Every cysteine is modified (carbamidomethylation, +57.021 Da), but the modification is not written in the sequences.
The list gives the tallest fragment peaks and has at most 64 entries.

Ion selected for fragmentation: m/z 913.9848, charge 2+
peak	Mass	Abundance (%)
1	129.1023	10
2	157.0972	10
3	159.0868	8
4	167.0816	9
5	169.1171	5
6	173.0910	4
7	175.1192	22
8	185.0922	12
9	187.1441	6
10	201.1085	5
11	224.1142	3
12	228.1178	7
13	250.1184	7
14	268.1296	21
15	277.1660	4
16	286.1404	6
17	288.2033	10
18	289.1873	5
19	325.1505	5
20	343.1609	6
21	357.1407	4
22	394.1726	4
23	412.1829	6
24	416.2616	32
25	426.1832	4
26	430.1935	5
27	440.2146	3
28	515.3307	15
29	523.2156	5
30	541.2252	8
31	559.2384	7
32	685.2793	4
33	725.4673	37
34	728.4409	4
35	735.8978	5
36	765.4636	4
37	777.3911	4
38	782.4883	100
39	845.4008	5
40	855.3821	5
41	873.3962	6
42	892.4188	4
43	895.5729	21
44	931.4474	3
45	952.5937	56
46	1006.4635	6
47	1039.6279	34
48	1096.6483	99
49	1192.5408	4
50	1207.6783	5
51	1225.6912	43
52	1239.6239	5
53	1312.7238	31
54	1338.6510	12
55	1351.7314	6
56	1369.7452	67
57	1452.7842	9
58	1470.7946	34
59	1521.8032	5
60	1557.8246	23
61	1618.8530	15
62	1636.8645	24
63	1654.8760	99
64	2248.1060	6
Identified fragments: 175.12 y1, 288.20 y2, 416.26 y3, 515.33 y4, 725.47 y6, 782.49 y7, 895.57 y8, 952.59 y9, 1039.63 y10, 1096.65 y11, 1225.69 y12, 1312.72 y13, 1369.75 y14, 1470.79 y15, 735.90 y15++, 1557.82 y16, 1654.88 y17, 173.09 b2, 765.46 y7-NH3, 1207.68 y12-H2O, 1351.73 y14-H2O, 1452.78 y15-H2O, 1636.86 y17-H2O, 440.21 b5-H2O, 157.10 int. PS-CO, 167.08 int. PS-H2O, 185.09 int. PS, 268.13 int. TPS-H2O, 286.14 int. TPS, 343.16 int. PSTG, 430.19 int. PSTGS, 559.24 int. PSTGSE
Call: ATPSTGSEGSGLGPLVQLR
Confidence: 99%
PTMs: none; Calculated monoisotopic mass: 1825.9534 Da; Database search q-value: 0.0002; From protein: AAA+ ATPase domain-containing protein (LOC112295200, A0A2K1J1A3); Location: 251-269; Precursor neutral mass: 1825.955 Da; Residues whose order the peaks leave open: A1-T2, P14-L15

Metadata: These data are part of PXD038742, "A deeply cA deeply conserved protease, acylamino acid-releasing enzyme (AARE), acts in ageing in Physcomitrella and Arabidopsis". Sample details: organism: Physcomitrella patens. The protein sample was treated with trypsin for digestion. Acquired on Q Exactive.